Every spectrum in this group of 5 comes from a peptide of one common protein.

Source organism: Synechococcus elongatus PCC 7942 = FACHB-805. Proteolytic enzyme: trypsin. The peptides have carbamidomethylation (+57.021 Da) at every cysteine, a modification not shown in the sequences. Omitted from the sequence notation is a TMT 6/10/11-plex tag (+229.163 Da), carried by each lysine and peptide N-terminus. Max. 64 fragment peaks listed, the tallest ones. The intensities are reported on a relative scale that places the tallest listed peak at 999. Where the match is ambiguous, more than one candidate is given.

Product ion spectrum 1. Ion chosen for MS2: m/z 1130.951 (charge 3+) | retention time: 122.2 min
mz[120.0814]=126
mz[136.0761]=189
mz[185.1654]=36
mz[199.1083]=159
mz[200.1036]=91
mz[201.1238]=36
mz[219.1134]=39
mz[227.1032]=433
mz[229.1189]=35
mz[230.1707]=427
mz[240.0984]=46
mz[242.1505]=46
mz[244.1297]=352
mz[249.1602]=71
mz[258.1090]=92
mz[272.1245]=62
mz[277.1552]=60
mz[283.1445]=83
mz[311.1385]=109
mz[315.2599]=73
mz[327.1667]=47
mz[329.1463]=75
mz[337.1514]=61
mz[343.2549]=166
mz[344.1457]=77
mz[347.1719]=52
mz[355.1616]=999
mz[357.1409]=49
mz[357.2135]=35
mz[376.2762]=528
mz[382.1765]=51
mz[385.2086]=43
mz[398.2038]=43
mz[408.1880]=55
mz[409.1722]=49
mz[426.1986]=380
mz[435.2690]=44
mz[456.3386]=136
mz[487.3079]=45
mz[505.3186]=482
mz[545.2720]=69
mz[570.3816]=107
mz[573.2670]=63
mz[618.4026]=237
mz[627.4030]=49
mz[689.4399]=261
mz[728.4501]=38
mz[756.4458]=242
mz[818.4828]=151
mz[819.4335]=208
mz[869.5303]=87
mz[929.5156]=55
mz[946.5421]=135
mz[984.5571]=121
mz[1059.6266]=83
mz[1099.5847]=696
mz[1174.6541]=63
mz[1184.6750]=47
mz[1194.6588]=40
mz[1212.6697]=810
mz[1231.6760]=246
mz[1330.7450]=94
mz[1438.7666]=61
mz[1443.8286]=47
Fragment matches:
- 120.0814: imm F
- 136.0761: imm Y
- 199.1083: internal PE-CO
- 200.1036: internal QA
- 201.1238: internal LD-CO
- 219.1134: internal AF
- 227.1032: internal PE
- 229.1189: internal LD
- 230.1707: intact tag
- 240.0984: internal EQ-H2O
- 242.1505: internal IQ
- 249.1602: internal YL-CO
- 258.1090: internal EQ
- 272.1245: internal VGD
- 277.1552: internal YL
- 283.1445: internal FY-CO
- 311.1385: internal FY
- 315.2599: a(1)+
- 329.1463: internal EQA
- 337.1514: internal PEQ-H2O
- 343.2549: b(1)+
- 344.1457: internal LDD
- 347.1719: internal QAF
- 355.1616: internal PEQ
- 376.2762: y(1)+
- 382.1765: internal AFY
- 385.2086: internal LVGD
- 426.1986: internal PEQA
- 456.3386: b(2)+
- 487.3079: y(2)-H2O+
- 505.3186: y(2)+
- 570.3816: b(3)+
- 573.2670: internal PEQAF
- 618.4026: y(3)+
- 627.4030: b(4)+
- 689.4399: y(4)+
- 728.4501: a(5)+
- 756.4458: b(5)+
- 818.4828: y(5)+
- 869.5303: b(6)+
- 929.5156: y(6)-NH3+
- 946.5421: y(6)+
- 984.5571: b(7)+
- 1059.6266: y(7)+
- 1099.5847: b(8)+
- 1174.6541: y(8)+
- 1184.6750: a(9)+
- 1194.6588: b(9)-H2O+
- 1212.6697: b(9)+
- 1231.6760: y(9)+
- 1330.7450: y(10)+
- 1438.7666: b(11)+
- 1443.8286: y(11)+
Putative IDs:
#1 ILNGELDDLPEQAFYLVGDIQEAIEK | 90%

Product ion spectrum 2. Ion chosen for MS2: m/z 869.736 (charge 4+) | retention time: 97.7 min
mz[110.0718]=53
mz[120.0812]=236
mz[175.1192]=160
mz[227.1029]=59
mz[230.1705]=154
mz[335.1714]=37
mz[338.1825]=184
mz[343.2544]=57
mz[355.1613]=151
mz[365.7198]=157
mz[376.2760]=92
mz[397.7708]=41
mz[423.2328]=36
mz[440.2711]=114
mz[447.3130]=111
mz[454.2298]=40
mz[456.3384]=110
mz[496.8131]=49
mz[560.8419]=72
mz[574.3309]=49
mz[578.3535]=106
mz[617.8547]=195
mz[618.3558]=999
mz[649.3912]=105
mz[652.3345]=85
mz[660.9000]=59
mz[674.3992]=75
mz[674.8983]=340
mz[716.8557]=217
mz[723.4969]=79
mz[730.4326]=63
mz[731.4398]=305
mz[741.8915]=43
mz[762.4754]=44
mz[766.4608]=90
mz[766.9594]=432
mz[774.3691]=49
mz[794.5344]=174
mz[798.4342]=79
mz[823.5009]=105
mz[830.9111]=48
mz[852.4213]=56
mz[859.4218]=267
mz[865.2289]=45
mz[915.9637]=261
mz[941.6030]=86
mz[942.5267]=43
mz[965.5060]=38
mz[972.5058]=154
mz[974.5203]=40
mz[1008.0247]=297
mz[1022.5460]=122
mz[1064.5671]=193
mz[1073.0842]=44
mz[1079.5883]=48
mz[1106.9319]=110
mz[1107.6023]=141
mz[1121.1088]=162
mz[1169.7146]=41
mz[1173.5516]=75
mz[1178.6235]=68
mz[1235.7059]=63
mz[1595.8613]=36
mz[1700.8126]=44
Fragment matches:
- 175.1192: y(1)+
- 230.1705: intact tag
- 365.7198: y(6)++
- 423.2328: y(7)++
- 440.2711: b(3)++
- 496.8131: b(4)++
- 560.8419: b(5)++
- 574.3309: y(5)+
- 618.3558: b(6)++
- 652.3345: y(11)++
- 674.8983: b(7)++
- 716.8557: y(12)++
- 730.4326: y(6)+
- 731.4398: b(8)++
- 766.9594: b(9)++
- 774.3691: y(13)++
- 823.5009: b(10)++
- 830.9111: y(14)++
- 859.4218: y(15)++
- 865.2289: prec-H2O++++
- 915.9637: y(16)++
- 972.5058: y(17)++
- 1008.0247: y(18)++
- 1064.5671: y(19)++
- 1121.1088: y(20)++
- 1173.5516: y(10)-NH3+
- 1178.6235: y(21)++
- 1235.7059: b(6)+
- 1700.8126: y(15)-NH3+
Putative IDs:
#1 YKELQDIIAILGLDELSEEDRQTVAR | 99%

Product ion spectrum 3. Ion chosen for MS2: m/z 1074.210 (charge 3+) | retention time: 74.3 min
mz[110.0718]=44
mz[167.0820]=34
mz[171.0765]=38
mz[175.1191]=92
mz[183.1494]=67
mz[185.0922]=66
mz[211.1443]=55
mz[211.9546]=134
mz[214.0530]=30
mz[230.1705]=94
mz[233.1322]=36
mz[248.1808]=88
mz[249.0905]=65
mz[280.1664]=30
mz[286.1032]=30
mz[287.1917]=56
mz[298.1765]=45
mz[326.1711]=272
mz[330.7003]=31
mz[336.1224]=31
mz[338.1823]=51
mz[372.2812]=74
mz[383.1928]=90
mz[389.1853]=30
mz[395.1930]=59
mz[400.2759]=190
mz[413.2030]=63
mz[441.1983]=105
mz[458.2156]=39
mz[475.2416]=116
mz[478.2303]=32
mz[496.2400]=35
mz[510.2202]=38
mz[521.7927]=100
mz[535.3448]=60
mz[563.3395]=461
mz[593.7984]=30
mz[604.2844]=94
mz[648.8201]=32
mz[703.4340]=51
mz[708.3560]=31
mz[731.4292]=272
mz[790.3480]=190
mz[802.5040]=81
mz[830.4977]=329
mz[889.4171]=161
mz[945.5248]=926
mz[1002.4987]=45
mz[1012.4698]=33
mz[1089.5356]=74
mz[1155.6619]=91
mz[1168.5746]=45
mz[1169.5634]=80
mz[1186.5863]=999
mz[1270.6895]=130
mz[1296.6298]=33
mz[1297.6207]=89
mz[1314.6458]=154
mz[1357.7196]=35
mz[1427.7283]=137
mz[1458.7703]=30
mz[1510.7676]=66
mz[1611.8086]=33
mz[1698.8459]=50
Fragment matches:
- 110.0718: imm H
- 167.0820: internal PS-H2O
- 175.1191: y(1)+
- 183.1494: internal PL-CO
- 185.0922: internal PS
- 211.1443: internal PL
- 230.1705: intact tag
- 249.0905: internal TM(ox)
- 280.1664: internal PSI-H2O
- 287.1917: b(1)+
- 298.1765: internal PSI
- 326.1711: internal DPL
- 336.1224: internal STM(ox)
- 338.1823: y(2)+
- 372.2812: a(2)+
- 383.1928: internal PAVD
- 389.1853: internal M(ox)LQ
- 400.2759: b(2)+
- 413.2030: internal PLDS
- 441.1983: internal DPLD
- 458.2156: y(3)-NH3+
- 475.2416: y(3)+
- 535.3448: a(3)+
- 563.3395: b(3)+
- 593.7984: y(10)++
- 604.2844: y(4)+
- 648.8201: y(11)-H2O++
- 703.4340: a(5)+
- 731.4292: b(5)+
- 790.3480: y(6)+
- 802.5040: a(6)+
- 830.4977: b(6)+
- 889.4171: y(7)+
- 945.5248: b(7)+
- 1002.4987: y(8)+
- 1089.5356: y(9)+
- 1155.6619: b(9)+
- 1168.5746: y(10)-H2O+
- 1169.5634: y(10)-NH3+
- 1186.5863: y(10)+
- 1270.6895: b(10)+
- 1296.6298: y(11)-H2O+
- 1297.6207: y(11)-NH3+
- 1314.6458: y(11)+
- 1357.7196: b(11)+
- 1427.7283: y(12)+
- 1458.7703: b(12)+
- 1510.7676: y(13)-CH4SO+
- 1611.8086: y(14)-CH4SO+
- 1698.8459: y(15)-CH4SO+
Putative IDs:
#1 GIYPAVDPLDSTSTM(ox)LQPSIVGEEHYR | 99%

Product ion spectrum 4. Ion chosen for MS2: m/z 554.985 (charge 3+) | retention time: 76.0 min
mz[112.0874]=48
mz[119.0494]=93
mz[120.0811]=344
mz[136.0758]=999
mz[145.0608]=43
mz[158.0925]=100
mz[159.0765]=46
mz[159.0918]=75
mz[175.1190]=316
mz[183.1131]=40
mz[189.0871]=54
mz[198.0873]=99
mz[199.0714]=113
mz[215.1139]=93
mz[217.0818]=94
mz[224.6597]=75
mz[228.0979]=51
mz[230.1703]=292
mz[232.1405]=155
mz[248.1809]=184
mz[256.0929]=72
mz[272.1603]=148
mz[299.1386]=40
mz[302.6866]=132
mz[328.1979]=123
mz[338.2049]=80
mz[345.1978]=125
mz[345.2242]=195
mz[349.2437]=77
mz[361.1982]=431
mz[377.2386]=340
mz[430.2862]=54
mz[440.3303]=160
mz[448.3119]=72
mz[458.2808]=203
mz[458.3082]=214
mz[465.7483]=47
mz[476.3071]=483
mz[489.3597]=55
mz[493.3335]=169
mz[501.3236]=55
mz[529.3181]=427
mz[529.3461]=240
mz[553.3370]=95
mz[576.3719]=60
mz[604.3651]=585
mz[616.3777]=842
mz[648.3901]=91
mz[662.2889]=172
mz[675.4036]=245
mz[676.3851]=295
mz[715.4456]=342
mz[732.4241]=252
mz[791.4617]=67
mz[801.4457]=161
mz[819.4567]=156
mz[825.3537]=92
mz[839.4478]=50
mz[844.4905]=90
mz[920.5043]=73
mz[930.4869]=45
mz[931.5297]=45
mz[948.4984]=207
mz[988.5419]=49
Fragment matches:
- 112.0874: imm R-NH3
- 120.0811: imm F
- 145.0608: internal GS
- 158.0925: y(1)-NH3+
- 159.0765: internal SA
- 175.1190: y(1)+
- 189.0871: internal SE-CO
- 199.0714: internal SE-H2O
- 215.1139: y(2)-NH3+
- 217.0818: internal SE
- 230.1703: intact tag
- 232.1405: y(2)+
- 272.1603: internal SAL
- 328.1979: y(3)-NH3+
- 345.2242: y(3)+
- 349.2437: a(1)+
- 377.2386: b(1)+
- 448.3119: a(2)+
- 458.3082: y(4)+
- 476.3071: b(2)+
- 529.3461: y(5)+
- 576.3719: a(3)+
- 604.3651: b(3)+
- 616.3777: y(6)+
- 675.4036: b(4)+
- 715.4456: y(7)+
- 732.4241: b(5)+
- 791.4617: a(6)+
- 801.4457: b(6)-H2O+
- 819.4567: b(6)+
- 844.4905: y(8)+
- 920.5043: a(7)+
- 930.4869: b(7)-H2O+
- 931.5297: y(9)+
- 948.4984: b(7)+
- 988.5419: y(10)+
Putative IDs:
#1 FVQAGSEVSALLGR | 99%

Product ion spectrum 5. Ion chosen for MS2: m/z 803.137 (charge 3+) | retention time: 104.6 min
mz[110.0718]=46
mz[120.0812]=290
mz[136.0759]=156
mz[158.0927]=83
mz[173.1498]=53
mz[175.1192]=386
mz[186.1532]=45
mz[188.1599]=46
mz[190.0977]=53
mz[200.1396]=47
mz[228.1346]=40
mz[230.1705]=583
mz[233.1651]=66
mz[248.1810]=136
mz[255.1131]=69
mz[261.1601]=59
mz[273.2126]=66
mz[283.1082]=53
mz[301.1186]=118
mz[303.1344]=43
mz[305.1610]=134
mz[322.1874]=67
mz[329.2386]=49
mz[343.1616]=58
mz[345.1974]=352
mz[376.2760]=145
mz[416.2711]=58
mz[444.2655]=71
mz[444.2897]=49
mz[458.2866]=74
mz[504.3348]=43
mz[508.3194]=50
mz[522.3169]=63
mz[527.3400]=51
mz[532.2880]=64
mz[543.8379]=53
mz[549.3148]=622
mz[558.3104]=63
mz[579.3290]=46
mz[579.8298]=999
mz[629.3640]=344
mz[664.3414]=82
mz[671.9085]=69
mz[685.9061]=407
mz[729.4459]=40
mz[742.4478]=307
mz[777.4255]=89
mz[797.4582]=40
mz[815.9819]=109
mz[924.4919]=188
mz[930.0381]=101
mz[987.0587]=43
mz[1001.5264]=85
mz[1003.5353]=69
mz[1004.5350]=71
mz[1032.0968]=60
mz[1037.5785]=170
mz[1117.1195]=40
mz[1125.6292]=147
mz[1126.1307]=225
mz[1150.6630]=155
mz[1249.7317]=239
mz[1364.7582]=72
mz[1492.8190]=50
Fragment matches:
- 120.0812: imm F
- 158.0927: y(1)-NH3+
- 175.1192: y(1)+
- 200.1396: internal NI-CO
- 228.1346: internal NI
- 230.1705: intact tag
- 233.1651: internal LF-CO
- 261.1601: internal LF
- 305.1610: y(2)-NH3+
- 322.1874: y(2)+
- 343.1616: internal QDV
- 345.1974: b(1)+
- 416.2711: a(2)+
- 444.2655: b(2)+
- 458.2866: b(4)++
- 522.3169: b(5)++
- 532.2880: y(4)-NH3+
- 549.3148: y(4)+
- 558.3104: b(3)+
- 579.8298: b(6)++
- 629.3640: b(7)++
- 664.3414: y(5)+
- 685.9061: b(8)++
- 742.4478: b(9)++
- 777.4255: y(6)+
- 797.4582: prec-NH3+++
- 815.9819: b(10)++
- 924.4919: y(7)+
- 930.0381: b(12)++
- 987.0587: b(13)++
- 1032.0968: y(15)++
- 1037.5785: y(8)+
- 1150.6630: y(9)+
- 1249.7317: y(10)+
- 1364.7582: y(11)+
- 1492.8190: y(12)+
Putative IDs:
#1 DVNKQDVLLFIDNIFR | 90%

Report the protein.
ATP synthase subunit beta (atpD, Q31KS4).

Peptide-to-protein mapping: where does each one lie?
DVNKQDVLLFIDNIFR (252-267), FVQAGSEVSALLGR (268-281), GIYPAVDPLDSTSTMLQPSIVGEEHYR (350-376), YKELQDIIAILGLDELSEEDRQTVAR (388-413), ILNGELDDLPEQAFYLVGDIQEAIEK (451-476).

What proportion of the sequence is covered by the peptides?
In residues: 109 of 484, or 23%.